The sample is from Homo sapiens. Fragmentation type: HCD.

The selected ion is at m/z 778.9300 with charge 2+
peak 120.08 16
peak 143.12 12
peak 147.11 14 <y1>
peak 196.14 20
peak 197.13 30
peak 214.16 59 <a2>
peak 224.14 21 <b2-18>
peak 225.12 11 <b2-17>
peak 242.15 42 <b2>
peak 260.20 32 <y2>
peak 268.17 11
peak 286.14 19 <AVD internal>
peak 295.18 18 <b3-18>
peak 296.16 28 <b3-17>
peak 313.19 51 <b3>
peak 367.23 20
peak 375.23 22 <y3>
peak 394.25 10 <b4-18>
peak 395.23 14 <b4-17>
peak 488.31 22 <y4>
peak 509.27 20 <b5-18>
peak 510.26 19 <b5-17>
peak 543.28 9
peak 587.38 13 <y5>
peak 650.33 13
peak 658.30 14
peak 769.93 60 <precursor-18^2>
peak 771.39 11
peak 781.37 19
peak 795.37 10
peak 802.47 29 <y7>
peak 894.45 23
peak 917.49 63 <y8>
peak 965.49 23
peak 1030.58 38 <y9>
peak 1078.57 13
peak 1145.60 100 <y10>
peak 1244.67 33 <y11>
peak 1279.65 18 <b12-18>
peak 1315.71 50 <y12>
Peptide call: QLAVDIDSQVLDLK
Conf.: 0.99
Modified residues: none
Monoisotopic mass: 1555.8457 Da
Share of listed intensity explained: 77%
Protein: Neuropeptide Y receptor type 2 (NPY2R, P49146)
Protein positions: 288-301
Measured neutral mass: 1555.845 Da